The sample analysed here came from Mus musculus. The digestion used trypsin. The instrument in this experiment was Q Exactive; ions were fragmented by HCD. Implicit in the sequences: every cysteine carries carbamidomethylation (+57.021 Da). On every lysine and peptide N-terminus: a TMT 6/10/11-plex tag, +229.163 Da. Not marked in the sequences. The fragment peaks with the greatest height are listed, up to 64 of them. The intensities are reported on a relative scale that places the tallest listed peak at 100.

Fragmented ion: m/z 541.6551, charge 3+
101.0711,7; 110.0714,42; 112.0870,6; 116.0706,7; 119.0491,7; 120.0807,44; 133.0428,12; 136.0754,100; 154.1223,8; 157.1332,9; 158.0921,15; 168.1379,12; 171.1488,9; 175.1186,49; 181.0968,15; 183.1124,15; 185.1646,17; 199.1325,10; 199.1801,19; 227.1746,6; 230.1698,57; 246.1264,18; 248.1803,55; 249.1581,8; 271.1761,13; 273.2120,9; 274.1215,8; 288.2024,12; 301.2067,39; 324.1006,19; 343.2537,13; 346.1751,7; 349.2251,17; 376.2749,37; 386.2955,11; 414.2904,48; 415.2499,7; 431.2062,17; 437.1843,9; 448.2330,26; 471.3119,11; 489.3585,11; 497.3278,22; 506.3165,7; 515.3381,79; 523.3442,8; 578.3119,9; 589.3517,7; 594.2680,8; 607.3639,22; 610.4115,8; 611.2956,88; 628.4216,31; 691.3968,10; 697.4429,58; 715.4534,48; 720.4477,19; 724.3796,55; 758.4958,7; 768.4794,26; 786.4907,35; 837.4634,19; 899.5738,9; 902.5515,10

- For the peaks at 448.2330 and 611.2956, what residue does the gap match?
  They sit 163.0626 apart, and that matches tyrosine (Y) (residue mass 163.0633).

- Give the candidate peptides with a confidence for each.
  1. AITLSALIYCLR (high)

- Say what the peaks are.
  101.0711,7 n/a; 110.0714,42 n/a; 112.0870,6 immonium R-NH3; 116.0706,7 n/a; 119.0491,7 n/a; 120.0807,44 n/a; 133.0428,12 immonium C(cam); 136.0754,100 immonium Y; 154.1223,8 n/a; 157.1332,9 n/a; 158.0921,15 y1-NH3+; 168.1379,12 n/a; 171.1488,9 n/a; 175.1186,49 y1+; 181.0968,15 n/a; 183.1124,15 n/a; 185.1646,17 n/a; 199.1325,10 n/a; 199.1801,19 int. LI-CO; 227.1746,6 int. LI; 230.1698,57 intact tag; 246.1264,18 int. CL-CO; 248.1803,55 n/a; 249.1581,8 n/a; 271.1761,13 y2-NH3+; 273.2120,9 a1+; 274.1215,8 int. CL; 288.2024,12 y2+; 301.2067,39 b1+; 324.1006,19 int. YC; 343.2537,13 n/a; 346.1751,7 n/a; 349.2251,17 n/a; 376.2749,37 n/a; 386.2955,11 a2+; 414.2904,48 b2+; 415.2499,7 n/a; 431.2062,17 y3-NH3+; 437.1843,9 int. IYC; 448.2330,26 y3+; 471.3119,11 n/a; 489.3585,11 n/a; 497.3278,22 b3-H2O+; 506.3165,7 n/a; 515.3381,79 b3+; 523.3442,8 n/a; 578.3119,9 n/a; 589.3517,7 n/a; 594.2680,8 y4-NH3+; 607.3639,22 n/a; 610.4115,8 b4-H2O+; 611.2956,88 y4+; 628.4216,31 b4+; 691.3968,10 n/a; 697.4429,58 b5-H2O+; 715.4534,48 b5+; 720.4477,19 n/a; 724.3796,55 y5+; 758.4958,7 a6+; 768.4794,26 b6-H2O+; 786.4907,35 b6+; 837.4634,19 y6+; 899.5738,9 b7+; 902.5515,10 n/a

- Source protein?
  5-oxoprolinase (Oplah, Q8K010), residues 1029 to 1040.